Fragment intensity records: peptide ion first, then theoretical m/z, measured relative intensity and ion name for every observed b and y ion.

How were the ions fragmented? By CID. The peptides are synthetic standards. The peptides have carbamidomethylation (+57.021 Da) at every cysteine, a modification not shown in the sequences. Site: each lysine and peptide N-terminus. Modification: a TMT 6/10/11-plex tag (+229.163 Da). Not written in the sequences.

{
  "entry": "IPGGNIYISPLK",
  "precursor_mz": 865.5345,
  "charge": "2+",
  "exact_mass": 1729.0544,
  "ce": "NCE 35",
  "MZ": [343.2543, 376.2757, 440.3070, 489.3598, 497.3285, 554.3500, 586.4125, 588.8631, 668.3929, 673.4446, 694.4109, 781.4769, 786.5287, 944.5403, 949.5920, 1057.6244, 1062.6760, 1144.6564, 1176.7190, 1233.7405, 1290.7620, 1354.7932, 1387.8147],
  "i": [47, 22, 3, 3, 2, 2, 52, 3, 9, 63, 45, 15, 30, 15, 28, 19, 5, 15, 3, 3, 3, 5, 100],
  "label": ["b1", "y1", "b2", "y2", "b3", "b4", "y3", "y8 2+", "b5", "y4", "y11 2+", "b6", "y5", "b7", "y6", "b8", "y7", "b9", "y8", "y9", "y10", "b11", "y11"]
}

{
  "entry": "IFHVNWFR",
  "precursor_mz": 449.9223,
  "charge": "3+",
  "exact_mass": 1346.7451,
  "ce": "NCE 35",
  "MZ": [175.1190, 314.1944, 322.1874, 343.2543, 361.1927, 363.7286, 420.7501, 429.7221, 490.3227, 503.2563, 508.2667, 513.7898, 587.3240, 622.3096, 627.3816, 721.3780, 726.4500],
  "i": [3, 99, 8, 7, 7, 17, 24, 7, 71, 2, 32, 5, 4, 100, 61, 34, 2],
  "label": ["y1", "b3 2+", "y2", "b1", "y5 2+", "b4 2+", "b5 2+", "y6 2+", "b2", "y7 2+", "y3", "b6 2+", "b7 2+", "y4", "b3", "y5", "b4"]
}

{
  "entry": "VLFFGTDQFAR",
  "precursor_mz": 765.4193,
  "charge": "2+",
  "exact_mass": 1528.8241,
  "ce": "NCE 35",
  "MZ": [246.1561, 329.2386, 393.2245, 442.3227, 471.2274, 521.2831, 544.7616, 589.3911, 601.3036, 636.3100, 736.4595, 737.3577, 793.4810, 794.3792, 894.5287, 941.4476, 1009.5556, 1088.5160, 1137.6141, 1201.6000, 1284.6826, 1355.7197],
  "i": [2, 36, 3, 37, 2, 93, 2, 43, 4, 8, 34, 16, 12, 30, 8, 43, 100, 40, 13, 57, 8, 12],
  "label": ["y2", "b1", "y3", "b2", "y8 2+", "y4", "y9 2+", "b3", "y10 2+", "y5", "b4", "y6", "b5", "y7", "b6", "y8", "b7", "y9", "b8", "y10", "b9", "b10"]
}

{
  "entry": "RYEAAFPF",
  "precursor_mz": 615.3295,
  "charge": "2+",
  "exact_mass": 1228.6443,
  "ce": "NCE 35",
  "MZ": [263.1390, 375.2108, 386.2713, 410.2074, 484.2636, 532.7900, 549.3347, 678.3773, 749.4144, 820.4515, 967.5199],
  "i": [60, 5, 4, 26, 70, 28, 6, 7, 5, 29, 100],
  "label": ["y2", "b4 2+", "b1", "y3", "b6 2+", "b7 2+", "b2", "b3", "b4", "b5", "b6"]
}